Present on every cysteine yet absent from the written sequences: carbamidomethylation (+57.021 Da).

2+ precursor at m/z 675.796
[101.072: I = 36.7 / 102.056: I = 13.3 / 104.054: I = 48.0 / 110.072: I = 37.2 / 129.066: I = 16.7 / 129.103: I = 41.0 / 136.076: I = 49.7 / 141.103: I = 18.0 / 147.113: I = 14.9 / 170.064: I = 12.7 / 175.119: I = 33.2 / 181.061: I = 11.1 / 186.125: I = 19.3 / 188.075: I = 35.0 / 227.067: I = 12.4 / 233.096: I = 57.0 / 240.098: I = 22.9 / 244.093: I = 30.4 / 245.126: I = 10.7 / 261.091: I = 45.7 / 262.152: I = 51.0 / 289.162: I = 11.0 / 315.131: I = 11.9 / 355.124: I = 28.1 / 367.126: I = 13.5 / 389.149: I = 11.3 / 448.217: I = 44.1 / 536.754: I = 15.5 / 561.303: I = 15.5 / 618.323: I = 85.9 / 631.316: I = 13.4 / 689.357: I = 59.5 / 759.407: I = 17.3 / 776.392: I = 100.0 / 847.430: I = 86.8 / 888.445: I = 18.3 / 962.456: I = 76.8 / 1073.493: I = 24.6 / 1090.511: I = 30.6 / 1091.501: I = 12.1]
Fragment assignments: imm Q 101.07 | imm E 102.06 | imm M 104.05 | int(AG) 129.07 | y1 175.12 | a2 233.10 | int(QD) 244.09 | y2-NH3 245.13 | b2 261.09 | y2 262.15 | int(QDA) 315.13 | b3 389.15 | y4 448.22 | y11-H2O++ 536.75 | y5 561.30 | y6 618.32 | y7 689.36 | y8 776.39 | y9 847.43 | y10 962.46 | y11-NH3 1073.49 | y11 1090.51
Match: MEQDASAGLGESR [fairly high, 90%]
PTMs: none
Molecular formula: C52H87N17O23S
Intensity explained: 70%
Bonds covered: 10 of 12
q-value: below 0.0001
Protein: 26S proteasome regulatory subunit RPN2 (rpn-2, Q7S0G3)
Neutral mass: 1349.577 Da
Order not fixed by the main ion series: M1-E2, G10-E11

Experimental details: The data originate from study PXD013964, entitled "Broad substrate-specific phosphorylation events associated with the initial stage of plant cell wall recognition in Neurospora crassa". Sampled organism(s): Neurospora crassa. Recorded for this sample: strain: FGSC 2489; genotype: wild type; medium: Vogel's salts, pre-grown on 2% sucrose; treatment: cellobiose; dose: 0.5%; time: 2 minute. The protein sample was treated with trypsin for digestion. MS used: Q Exactive.